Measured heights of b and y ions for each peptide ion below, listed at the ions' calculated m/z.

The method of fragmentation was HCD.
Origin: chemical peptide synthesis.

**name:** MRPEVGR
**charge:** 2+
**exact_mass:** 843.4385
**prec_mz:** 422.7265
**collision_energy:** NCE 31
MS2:
	[670.334, 13] (b6)
	[613.313, 8] (b5)
	[557.304, 100] (y5)
	[514.244, 19] (b4)
	[460.251, 6] (y4)
	[357.206, 4] (y6^2)
	[331.209, 20] (y3)
	[288.149, 25] (b2)
	[279.156, 20] (y5^2)
	[232.140, 5] (y2)
	[175.119, 24] (y1)

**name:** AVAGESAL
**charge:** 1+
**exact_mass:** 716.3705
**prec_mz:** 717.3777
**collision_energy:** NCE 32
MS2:
	[547.272, 59] (y6)
	[515.246, 50] (b6)
	[428.214, 52] (b5)
	[299.171, 58] (b4)
	[290.171, 47] (y3)
	[242.150, 76] (b3)
	[203.139, 29] (y2)
	[171.113, 100] (b2)
	[132.102, 26] (y1)

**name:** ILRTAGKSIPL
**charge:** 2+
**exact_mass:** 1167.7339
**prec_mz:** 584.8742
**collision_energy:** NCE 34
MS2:
	[940.594, 38] (b9)
	[827.510, 12] (b8)
	[740.478, 8] (b7)
	[612.383, 2] (b6)
	[555.361, 1] (b5)
	[519.327, 1] (b10^2)
	[470.801, 5] (b9^2)
	[414.259, 8] (b8^2)
	[383.277, 1] (b3)
	[370.742, 2] (b7^2)
	[342.239, 2] (y3)
	[229.155, 100] (y2)

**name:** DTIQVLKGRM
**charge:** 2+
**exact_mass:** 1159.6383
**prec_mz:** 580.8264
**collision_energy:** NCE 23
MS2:
	[831.487, 100] (y7)
	[703.428, 100] (y6)
	[604.360, 100] (y5)
	[557.293, 50] (b5)
	[523.313, 100] (y9^2)
	[506.301, 100] (b9^2)
	[491.276, 50] (y4)
	[472.789, 100] (y8^2)
	[416.247, 50] (y7^2)
	[363.181, 50] (y3)

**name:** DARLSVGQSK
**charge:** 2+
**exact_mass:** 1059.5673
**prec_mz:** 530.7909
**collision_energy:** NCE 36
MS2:
	[914.469, 36] (b9)
	[827.437, 95] (b8)
	[718.409, 13] (y7)
	[699.378, 76] (b7)
	[642.357, 51] (b6)
	[605.325, 14] (y6)
	[543.289, 32] (b5)
	[518.293, 7] (y5)
	[473.277, 94] (y9^2)
	[456.257, 4] (b4)
	[419.225, 27] (y4)
	[343.172, 15] (b3)
	[234.145, 100] (y2)
	[187.071, 9] (b2)
	[147.113, 55] (y1)

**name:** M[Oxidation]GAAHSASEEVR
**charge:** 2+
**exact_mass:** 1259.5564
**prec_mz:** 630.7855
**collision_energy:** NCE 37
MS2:
	[1113.528, 5] (y11)
	[1056.507, 4] (y10)
	[987.384, 2] (b10)
	[985.470, 24] (y9)
	[914.433, 43] (y8)
	[777.374, 100] (y7)
	[690.342, 31] (y6)
	[642.266, 1] (b7)
	[619.305, 16] (y5)
	[571.229, 2] (b6)
	[557.268, 13] (y11^2)
	[532.273, 3] (y4)
	[528.757, 4] (y10^2)
	[493.239, 7] (y9^2)
	[484.197, 6] (b5)
	[457.720, 29] (y8^2)
	[403.230, 8] (y3)
	[347.138, 4] (b4)
	[276.101, 24] (b3)
	[274.187, 41] (y2)
	[205.064, 31] (b2)
	[175.119, 21] (y1)

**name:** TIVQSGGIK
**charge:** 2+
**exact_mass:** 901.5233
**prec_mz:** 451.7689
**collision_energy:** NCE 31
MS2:
	[801.483, 3] (y8)
	[688.399, 100] (y7)
	[589.330, 22] (y6)
	[461.272, 29] (y5)
	[374.240, 7] (y4)
	[344.703, 3] (y7^2)
	[317.218, 3] (y3)
	[314.207, 1] (b3)
	[260.197, 1] (y2)
	[215.139, 29] (b2)
	[147.113, 5] (y1)

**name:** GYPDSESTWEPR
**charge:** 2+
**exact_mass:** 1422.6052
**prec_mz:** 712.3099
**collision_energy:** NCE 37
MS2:
	[1203.528, 37] (y10)
	[1106.475, 79] (y9)
	[991.448, 87] (y8)
	[904.416, 26] (y7)
	[775.373, 76] (y6)
	[688.341, 24] (y5)
	[602.267, 8] (y10^2)
	[587.294, 25] (y4)
	[401.214, 11] (y3)
	[272.172, 100] (y2)
	[221.092, 4] (b2)
	[175.119, 28] (y1)

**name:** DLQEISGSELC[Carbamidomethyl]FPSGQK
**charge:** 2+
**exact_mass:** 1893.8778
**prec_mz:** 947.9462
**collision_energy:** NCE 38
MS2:
	[1409.673, 3] (y13)
	[1296.589, 15] (y12)
	[1209.557, 8] (y11)
	[1152.535, 4] (y10)
	[1065.503, 3] (y9)
	[936.461, 8] (y8)
	[823.377, 15] (y7)
	[663.346, 25] (y6)
	[599.304, 3] (b5)
	[516.278, 100] (y5)
	[486.219, 32] (b4)
	[419.225, 9] (y4)
	[357.177, 29] (b3)
	[332.193, 13] (y3)
	[275.171, 3] (y2)
	[229.118, 25] (b2)
	[147.113, 3] (y1)

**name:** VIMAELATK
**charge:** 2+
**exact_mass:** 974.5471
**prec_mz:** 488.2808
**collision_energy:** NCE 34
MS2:
	[876.486, 11] (y8)
	[763.402, 100] (y7)
	[632.361, 36] (y6)
	[561.324, 13] (y5)
	[432.282, 18] (y4)
	[344.200, 1] (b3)
	[319.198, 22] (y3)
	[248.160, 18] (y2)
	[213.160, 36] (b2)
	[147.113, 5] (y1)